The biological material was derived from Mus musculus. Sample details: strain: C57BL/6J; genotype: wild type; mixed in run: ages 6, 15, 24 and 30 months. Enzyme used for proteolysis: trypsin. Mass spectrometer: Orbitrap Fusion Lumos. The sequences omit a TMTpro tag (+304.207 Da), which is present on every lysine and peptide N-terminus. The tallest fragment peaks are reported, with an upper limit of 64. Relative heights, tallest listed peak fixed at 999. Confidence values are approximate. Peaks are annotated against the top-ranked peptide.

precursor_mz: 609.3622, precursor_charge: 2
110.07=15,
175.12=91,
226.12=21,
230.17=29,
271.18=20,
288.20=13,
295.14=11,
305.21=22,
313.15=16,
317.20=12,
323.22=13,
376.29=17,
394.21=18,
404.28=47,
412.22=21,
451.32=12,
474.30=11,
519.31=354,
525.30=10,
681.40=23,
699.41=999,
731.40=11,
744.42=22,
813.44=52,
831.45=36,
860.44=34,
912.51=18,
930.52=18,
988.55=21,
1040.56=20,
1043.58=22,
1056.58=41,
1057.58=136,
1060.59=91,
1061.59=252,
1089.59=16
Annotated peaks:
y6	699.41
b2	519.31
y1	175.12
b5-18	813.44
b1	404.28
b5	831.45
y6-18	681.40
whole tag	305.21
b4	744.42
internal-PQSV	412.22
internal-PQ	226.12
y2-17	271.18
b6-18	912.51
b6	930.52
a1	376.29
internal-PQS	313.15
y2	288.20
internal-PQS-18	295.14
y4	474.30
internal-PQSVI	525.30
Candidate peptides:
#1 VDPQSVIR (confidence 0.99)
Elemental formula: C47[13C]7H93N13[15N]2O16
Calculated monoisotopic mass: 1216.7100 Da
Precursor error: -0.1 ppm
Bond coverage: 6 of 7
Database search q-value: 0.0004
Protein match: Matrix metalloproteinase-9 (Mmp9, P41245)
Species: Mus musculus